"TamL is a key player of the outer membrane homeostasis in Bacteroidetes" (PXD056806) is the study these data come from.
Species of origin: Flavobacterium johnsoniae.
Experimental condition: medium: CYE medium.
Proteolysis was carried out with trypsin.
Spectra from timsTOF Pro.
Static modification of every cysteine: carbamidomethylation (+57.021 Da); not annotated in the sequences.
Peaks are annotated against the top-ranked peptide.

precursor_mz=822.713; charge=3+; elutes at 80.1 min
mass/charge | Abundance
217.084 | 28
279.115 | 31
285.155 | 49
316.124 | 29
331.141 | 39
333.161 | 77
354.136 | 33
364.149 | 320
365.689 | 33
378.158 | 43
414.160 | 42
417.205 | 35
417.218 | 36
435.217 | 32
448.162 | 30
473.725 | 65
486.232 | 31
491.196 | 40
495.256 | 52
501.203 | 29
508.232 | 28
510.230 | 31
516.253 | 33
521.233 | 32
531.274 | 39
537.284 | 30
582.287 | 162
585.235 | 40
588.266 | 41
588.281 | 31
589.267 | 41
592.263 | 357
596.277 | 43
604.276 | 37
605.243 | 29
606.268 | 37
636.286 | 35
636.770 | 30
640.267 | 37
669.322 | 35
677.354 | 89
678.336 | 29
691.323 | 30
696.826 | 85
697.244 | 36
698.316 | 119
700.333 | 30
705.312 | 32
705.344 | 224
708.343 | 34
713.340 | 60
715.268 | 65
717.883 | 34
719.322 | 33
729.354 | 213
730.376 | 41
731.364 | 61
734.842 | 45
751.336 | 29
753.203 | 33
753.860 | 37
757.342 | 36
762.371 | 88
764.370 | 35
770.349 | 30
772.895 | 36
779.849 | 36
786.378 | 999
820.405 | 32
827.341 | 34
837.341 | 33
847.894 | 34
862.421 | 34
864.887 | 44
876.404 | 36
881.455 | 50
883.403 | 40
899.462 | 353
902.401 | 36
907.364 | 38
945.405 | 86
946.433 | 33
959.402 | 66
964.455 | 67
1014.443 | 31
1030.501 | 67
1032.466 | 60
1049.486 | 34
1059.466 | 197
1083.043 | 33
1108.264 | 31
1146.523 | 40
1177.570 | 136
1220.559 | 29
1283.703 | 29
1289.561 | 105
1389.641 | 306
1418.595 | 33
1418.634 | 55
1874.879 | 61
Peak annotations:
  217.084 b2
  279.115 internal-FM
  285.155 internal-LGN
  316.124 internal-NSN
  364.149 b3
  414.160 internal-SNPD
  491.196 internal-PDFM
  495.256 y4
  582.287 y5
  592.263 b5
  604.276 internal-PDFML
  677.354 a6
  705.344 b6
  729.354 y6
  762.371 b7
  786.378 y7
  876.404 b8
  881.455 y8-H2O
  899.462 y8
  1030.501 y9
  1059.466 b10-H2O
  1177.570 y10
  1289.561 b12
  1389.641 y12
  1418.634 b13-H2O
  1874.879 y17
Putative peptide: TDFVELGNSNPDFMLGFSNSFK (high)
Modified residues: none; Calculated mass: 2465.1209 Da; Bonds covered: 14 of 21; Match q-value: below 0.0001; Source protein: TonB-linked outer membrane protein, SusC/RagA family (SAMN05444388_10228, A0A1M5IBV6); Location: 830-851; Species: Flavobacterium johnsoniae; Precursor neutral mass: 2465.117 Da; Order taken from the database: T1-D2, V4-E5, S9-N10, P11-D12, N19-K22